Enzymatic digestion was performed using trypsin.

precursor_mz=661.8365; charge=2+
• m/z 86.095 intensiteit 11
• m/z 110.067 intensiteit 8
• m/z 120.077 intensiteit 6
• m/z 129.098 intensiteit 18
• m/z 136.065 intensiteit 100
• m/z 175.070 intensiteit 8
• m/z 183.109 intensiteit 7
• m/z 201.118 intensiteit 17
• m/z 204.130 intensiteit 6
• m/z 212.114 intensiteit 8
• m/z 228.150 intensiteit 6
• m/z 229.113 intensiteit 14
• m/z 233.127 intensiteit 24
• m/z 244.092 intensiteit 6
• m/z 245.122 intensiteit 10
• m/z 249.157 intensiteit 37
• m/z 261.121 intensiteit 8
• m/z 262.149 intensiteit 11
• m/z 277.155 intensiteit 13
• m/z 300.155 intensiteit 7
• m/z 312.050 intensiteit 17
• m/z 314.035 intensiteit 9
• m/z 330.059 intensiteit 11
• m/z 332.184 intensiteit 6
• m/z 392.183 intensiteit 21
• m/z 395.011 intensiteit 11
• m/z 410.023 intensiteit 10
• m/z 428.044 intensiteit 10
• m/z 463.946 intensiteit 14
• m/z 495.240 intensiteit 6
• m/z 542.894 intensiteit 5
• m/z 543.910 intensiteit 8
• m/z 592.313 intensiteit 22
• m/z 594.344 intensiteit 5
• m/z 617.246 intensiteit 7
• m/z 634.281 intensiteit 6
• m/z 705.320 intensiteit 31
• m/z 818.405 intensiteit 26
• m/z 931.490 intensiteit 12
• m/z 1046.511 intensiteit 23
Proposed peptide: YLDLIANEESR
Confidence: 0.99
Close rivals: none
Mods: none; Monoisotopic mass: 1321.6514 Da; Precursor error: +5.3 ppm; Intensity explained: 35%; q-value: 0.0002; Observed mass: 1321.658 Da; Residues whose order the peaks leave open: Y1-L2, N7-E9, S10-R11
Peak assignments:
| m/z | ion |
|---|---|
| 262.15 | y2 |
| 634.28 | y5 |
| 705.32 | y6 |
| 818.41 | y7 |
| 931.49 | y8 |
| 1046.51 | y9 |
| 277.16 | b2 |
| 392.18 | b3 |
| 245.12 | y2-NH3 |
| 617.25 | y5-NH3 |
| 249.16 | a2 |
| 86.10 | Imm-L/I |